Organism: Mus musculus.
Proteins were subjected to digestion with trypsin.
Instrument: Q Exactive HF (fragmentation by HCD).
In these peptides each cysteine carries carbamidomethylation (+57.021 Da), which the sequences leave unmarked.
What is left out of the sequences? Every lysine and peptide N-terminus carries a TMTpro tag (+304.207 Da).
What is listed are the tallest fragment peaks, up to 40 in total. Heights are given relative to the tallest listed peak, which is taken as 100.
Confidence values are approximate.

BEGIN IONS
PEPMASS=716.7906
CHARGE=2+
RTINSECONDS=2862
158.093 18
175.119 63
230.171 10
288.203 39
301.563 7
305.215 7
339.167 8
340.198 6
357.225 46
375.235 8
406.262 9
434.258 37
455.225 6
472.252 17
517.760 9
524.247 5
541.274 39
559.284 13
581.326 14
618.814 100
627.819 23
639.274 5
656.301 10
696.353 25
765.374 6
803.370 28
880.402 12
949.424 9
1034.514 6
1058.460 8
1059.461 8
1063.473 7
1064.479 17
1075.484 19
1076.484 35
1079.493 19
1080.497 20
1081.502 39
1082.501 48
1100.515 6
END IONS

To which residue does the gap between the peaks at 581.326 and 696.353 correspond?
The spacing of 115.027 matches aspartate (D), whose residue mass is 115.027.

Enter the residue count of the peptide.
The peptide is 8 residues long.

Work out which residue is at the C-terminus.
R, that is, arginine.

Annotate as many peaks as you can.
158.093 -> y_1-NH3 | 175.119 -> y_1 | 288.203 -> y_2 | 305.215 -> tag ion | 357.225 -> y_3-H3PO4 | 406.262 -> a_1 | 434.258 -> b_1 | 472.252 -> y_4-H3PO4 | 581.326 -> b_2 | 696.353 -> b_3 | 765.374 -> b_4-H3PO4 | 880.402 -> b_5-H3PO4

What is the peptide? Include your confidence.
EFDS[Phospho]DS[Phospho]LR
Match probability: 99%

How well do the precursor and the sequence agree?
Expected m/z 716.7895; deviation +1.5 ppm.

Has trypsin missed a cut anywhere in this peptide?
None present.

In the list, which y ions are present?
y1 and y2.